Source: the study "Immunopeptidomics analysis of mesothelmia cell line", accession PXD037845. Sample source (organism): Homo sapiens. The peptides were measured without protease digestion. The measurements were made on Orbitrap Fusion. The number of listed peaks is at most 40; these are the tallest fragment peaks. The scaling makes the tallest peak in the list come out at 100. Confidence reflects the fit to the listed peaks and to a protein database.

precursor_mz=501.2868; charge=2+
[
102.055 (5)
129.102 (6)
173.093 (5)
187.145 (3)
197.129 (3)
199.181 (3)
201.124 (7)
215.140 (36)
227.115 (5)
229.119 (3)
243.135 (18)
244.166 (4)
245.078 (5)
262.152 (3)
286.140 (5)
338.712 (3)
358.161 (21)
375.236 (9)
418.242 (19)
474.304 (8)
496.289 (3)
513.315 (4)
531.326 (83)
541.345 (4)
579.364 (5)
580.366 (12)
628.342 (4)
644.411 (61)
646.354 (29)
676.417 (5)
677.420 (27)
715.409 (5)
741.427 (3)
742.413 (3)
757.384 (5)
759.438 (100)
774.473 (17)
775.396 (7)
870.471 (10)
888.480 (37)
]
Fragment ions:
759.438  y7
531.326  y5
644.411  y6
888.480  y8
215.140  a2
358.161  b3
243.135  b2
870.471  b8
375.236  y3
474.304  y4
201.124  int DL-CO
102.055  immonium E
286.140  int DLG
245.078  int ED
513.315  y5-H2O
742.413  y7-NH3
741.427  y7-H2O
229.119  int DL
Best hit: LEDLGVSRI (almost certain, 99%)
Modified residues: none; Molecular formula: C43H76N12O15; Precursor error: +3.7 ppm; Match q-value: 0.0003; Protein's organism: Homo sapiens